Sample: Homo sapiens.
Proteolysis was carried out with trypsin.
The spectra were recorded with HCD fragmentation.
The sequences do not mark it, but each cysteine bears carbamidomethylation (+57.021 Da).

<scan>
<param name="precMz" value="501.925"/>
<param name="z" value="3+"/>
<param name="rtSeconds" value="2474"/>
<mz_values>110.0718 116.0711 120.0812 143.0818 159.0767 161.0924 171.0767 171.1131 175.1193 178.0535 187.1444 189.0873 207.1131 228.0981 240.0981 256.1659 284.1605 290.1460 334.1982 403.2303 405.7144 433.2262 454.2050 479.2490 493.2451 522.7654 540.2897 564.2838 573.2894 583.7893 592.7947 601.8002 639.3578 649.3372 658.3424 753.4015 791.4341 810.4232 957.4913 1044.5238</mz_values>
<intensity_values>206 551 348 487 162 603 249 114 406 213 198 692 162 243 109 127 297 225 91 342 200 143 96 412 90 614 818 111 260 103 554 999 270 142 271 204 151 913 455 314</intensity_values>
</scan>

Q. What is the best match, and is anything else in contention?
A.
- STIGTSFGNVHLDR | 99%

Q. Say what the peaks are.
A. 110.07 (imm H), 120.08 (imm F), 159.08 (internal GT), 161.09 (a2), 171.08 (b2-H2O), 171.11 (internal IG), 175.12 (y1), 189.09 (b2), 284.16 (b3-H2O), 290.15 (y2), 403.23 (y3), 405.71 (y7++), 479.25 (y8++), 522.77 (y9++), 540.29 (y4), 564.28 (y10-H2O++), 573.29 (y10++), 592.79 (y11-H2O++), 601.80 (y11++), 639.36 (y5), 649.34 (y12-H2O++), 658.34 (y12++), 753.40 (y6), 810.42 (y7), 957.49 (y8), 1044.52 (y9)

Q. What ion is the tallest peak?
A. Peak m/z 601.8002 -> y11++: the last 11 residues (GTSFGNVHLDR), charge 2+.

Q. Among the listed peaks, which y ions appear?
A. y1, y2, y3, y4, y5, y6, y7, y8, y9, y10, y11 and y12.